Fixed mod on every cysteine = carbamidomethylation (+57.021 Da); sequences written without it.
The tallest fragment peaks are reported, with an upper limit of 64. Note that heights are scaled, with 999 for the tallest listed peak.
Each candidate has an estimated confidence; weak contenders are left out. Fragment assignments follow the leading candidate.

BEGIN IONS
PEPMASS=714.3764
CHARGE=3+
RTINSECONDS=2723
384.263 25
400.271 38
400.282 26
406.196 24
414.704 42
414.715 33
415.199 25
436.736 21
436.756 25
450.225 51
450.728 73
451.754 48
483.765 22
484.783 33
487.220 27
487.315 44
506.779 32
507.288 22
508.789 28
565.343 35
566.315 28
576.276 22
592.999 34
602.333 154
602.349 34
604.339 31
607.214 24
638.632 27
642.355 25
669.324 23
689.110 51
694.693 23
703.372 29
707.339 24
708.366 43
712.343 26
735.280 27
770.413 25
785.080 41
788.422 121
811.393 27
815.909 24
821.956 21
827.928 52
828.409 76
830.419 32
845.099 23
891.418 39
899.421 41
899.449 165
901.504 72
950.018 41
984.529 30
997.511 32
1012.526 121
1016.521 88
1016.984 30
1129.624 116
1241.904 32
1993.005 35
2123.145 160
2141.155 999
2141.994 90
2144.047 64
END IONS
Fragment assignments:
* 400.271 = y(3)
* 406.196 = b(7)-17^2
* 414.704 = b(7)^2
* 450.225 = b(8)^2
* 602.333 = y(5)
* 708.366 = precursor-18^3
* 770.413 = b(13)^2
* 788.422 = y(6)
* 811.393 = b(7)-17
* 821.956 = y(14)^2
* 827.928 = b(14)^2
* 828.409 = b(7)
* 899.421 = b(8)
* 901.504 = y(7)
* 984.529 = a(9)
* 1012.526 = b(9)
* 1016.521 = y(8)
* 1129.624 = y(9)
ID: IRNDTNNAILDLWDSPKR
Confidence: fairly confident, 90%
Other contenders: none
Modified residues: none
Molecular formula: C92H149N29O30
Calculated monoisotopic mass: 2140.1025 Da
Share of listed intensity explained: 29%
Cleavages seen: 10 of 17
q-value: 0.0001
Measured neutral mass: 2140.107 Da

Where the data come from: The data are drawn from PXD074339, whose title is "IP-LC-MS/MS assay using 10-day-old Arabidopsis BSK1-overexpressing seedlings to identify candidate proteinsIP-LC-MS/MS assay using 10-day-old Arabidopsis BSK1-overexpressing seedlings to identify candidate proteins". Species of origin: Arabidopsis thaliana. Conditions of this sample: material: seedlings; time: 10 days; extract: anti-GFP immunoprecipitation. Proteins were cut into peptides with trypsin. Fragmentation by CID; spectra measured on timsTOF Pro.